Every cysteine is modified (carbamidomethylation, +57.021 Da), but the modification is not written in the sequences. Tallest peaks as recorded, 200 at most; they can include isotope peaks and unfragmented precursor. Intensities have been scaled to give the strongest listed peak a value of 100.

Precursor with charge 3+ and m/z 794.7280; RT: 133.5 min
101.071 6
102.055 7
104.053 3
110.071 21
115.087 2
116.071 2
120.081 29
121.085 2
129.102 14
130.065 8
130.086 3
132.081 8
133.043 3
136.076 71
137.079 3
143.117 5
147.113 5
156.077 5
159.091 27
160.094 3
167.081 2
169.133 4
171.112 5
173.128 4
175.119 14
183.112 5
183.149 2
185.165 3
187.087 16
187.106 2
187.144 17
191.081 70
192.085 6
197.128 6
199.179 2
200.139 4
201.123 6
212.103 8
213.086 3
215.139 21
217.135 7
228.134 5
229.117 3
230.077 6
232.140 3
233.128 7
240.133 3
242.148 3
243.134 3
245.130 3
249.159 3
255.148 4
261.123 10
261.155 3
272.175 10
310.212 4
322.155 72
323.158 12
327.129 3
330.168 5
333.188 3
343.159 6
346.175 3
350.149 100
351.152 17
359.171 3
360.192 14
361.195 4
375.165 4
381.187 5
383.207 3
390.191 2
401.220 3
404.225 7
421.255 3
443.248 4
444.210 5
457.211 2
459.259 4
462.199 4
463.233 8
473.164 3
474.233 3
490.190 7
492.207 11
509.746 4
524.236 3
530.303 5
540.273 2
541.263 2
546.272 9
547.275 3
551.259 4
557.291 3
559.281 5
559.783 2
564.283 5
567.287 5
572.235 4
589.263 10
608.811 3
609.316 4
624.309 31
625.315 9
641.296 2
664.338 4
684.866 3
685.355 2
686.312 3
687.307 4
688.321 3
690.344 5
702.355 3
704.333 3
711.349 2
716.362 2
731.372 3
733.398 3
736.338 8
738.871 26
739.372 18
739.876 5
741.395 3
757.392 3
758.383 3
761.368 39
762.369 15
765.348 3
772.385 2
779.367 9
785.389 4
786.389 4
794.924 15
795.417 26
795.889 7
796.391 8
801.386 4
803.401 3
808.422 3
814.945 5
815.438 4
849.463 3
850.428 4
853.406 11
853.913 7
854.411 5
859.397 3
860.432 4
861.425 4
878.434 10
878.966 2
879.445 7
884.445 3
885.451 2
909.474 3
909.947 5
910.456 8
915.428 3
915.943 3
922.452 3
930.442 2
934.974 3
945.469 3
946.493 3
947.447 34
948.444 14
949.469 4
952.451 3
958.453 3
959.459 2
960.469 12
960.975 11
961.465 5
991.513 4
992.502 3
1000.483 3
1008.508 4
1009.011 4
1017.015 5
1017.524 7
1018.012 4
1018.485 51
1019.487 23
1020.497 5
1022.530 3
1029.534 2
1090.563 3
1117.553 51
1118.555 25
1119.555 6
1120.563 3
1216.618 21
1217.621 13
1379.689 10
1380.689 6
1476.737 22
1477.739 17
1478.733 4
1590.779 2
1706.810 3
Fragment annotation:
- y1+, 175.119
- y2+, 232.140
- y3+, 333.188
- y4+, 404.225
- y5+, 567.287
- y6+, 624.309
- y7+, 761.368
- y7++, 381.187
- y8+, 947.447
- y9+, 1018.485
- y9++, 509.746
- y10+, 1117.553
- y10++, 559.281
- y11+, 1216.618
- y11++, 608.811
- y12+, 1379.689
- y12++, 690.344
- y13+, 1476.737
- y13++, 738.871
- y14+, 1590.779
- y15++, 853.406
- y16++, 909.947
- y17++, 960.469
- y18++, 1017.015
- b2+, 350.149
- b3+, 463.233
- b4+, 564.283
- y9-H2O+, 1000.483
- y18-NH3++, 1008.508
- b4-H2O+, 546.272
- a2+, 322.155
- internal VA-CO, 143.117
- internal VA, 171.112
- internal IT-CO, 187.144
- internal IT-H2O, 197.128
- internal ID-CO, 201.123
- internal NP, 212.103
- internal IT, 215.139
- internal ID, 229.117
- internal DN, 230.077
- internal PY-CO, 233.128
- internal PY, 261.123
- internal DNP, 327.129
- internal TID, 330.168
- internal IDN, 343.159
- internal PYV, 360.192
- internal NPY, 375.165
- internal WIT-H2O, 383.207
- internal WIT, 401.220
- internal ITID, 443.248
- internal TIDN, 444.210
- internal PYVV, 459.259
- internal NPYV, 474.233
- internal DNPY, 490.190
- immonium H, 110.071
- immonium Y, 136.076
- immonium W, 159.091
- immonium Y iso1, 137.079
- immonium W iso1, 160.094
- a2+ iso1, 323.158
- b2+ iso1, 351.152
- internal PYV iso1, 361.195
- b4-H2O+ iso1, 547.275
- y10++ iso1, 559.783
- y11++ iso1, 609.316
- y6+ iso1, 625.315
- y13++ iso1, 739.372
- y13++ iso2, 739.876
- y7+ iso1, 762.369
- y15++ iso1, 853.913
- y15++ iso2, 854.411
- y16++ iso1, 910.456
- y8+ iso1, 948.444
- y17++ iso1, 960.975
- y18-NH3++ iso1, 1009.011
- y18++ iso1, 1017.524
- y9+ iso1, 1019.487
- y9+ iso2, 1020.497
- y10+ iso1, 1118.555
- y10+ iso2, 1119.555
- y10+ iso3, 1120.563
- y11+ iso1, 1217.621
- y12+ iso1, 1380.689
- y13+ iso1, 1477.739
- y13+ iso2, 1478.733
Putative IDs:
1. YWITIDNPYVVAWHGYATGR (confidence 99%)
Mods: none; Error: +1.2 ppm; Backbone bonds with an ion: 18 of 19; Measured neutral mass: 2381.162 Da; Stretches of unproven order: Y1-W2

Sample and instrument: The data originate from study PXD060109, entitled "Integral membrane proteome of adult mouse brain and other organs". The sample comes from Mus musculus. Recorded for this sample: genotype: wild type; material: kidney; extract: integral membrane fraction (carbonate-extracted); time: adult. Protease for the digest: trypsin.